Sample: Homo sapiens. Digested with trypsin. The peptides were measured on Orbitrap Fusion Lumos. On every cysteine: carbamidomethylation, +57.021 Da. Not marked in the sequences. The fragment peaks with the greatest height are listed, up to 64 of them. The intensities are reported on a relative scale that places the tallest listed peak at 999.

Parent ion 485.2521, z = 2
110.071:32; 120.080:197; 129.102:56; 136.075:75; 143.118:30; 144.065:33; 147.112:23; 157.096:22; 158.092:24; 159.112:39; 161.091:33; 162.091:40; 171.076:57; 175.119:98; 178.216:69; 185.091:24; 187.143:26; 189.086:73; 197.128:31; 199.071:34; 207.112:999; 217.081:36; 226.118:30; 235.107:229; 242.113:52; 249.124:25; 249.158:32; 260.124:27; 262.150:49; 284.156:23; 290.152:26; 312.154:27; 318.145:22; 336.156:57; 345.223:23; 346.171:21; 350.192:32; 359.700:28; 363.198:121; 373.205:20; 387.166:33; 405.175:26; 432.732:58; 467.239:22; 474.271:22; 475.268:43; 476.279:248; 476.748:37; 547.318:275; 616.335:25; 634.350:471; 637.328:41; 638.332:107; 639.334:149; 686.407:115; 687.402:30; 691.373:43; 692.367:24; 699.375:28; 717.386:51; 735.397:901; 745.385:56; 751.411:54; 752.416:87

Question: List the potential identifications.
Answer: SFTSALTSR, probability 99%

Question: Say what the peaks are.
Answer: y1 175.119, y2 262.150, y3 363.198, y4 476.279, y5 547.318, y6 634.350, y7 735.397, b2 235.107, b3 336.156, y1-NH3 158.092, y3-NH3 346.171, y6-H2O 616.335, y7-H2O 717.386, y8-H2O^2 432.732, b3-H2O 318.145, b4-H2O 405.175, a2 207.112, int TS-CO 161.091, int TS-H2O 171.076, int TS 189.086, int TSA-H2O 242.113, int FT 249.124, int TSA 260.124, int TSAL 373.205, imm. F 120.080

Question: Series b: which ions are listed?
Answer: b2 and b3.

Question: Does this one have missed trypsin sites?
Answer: No, none.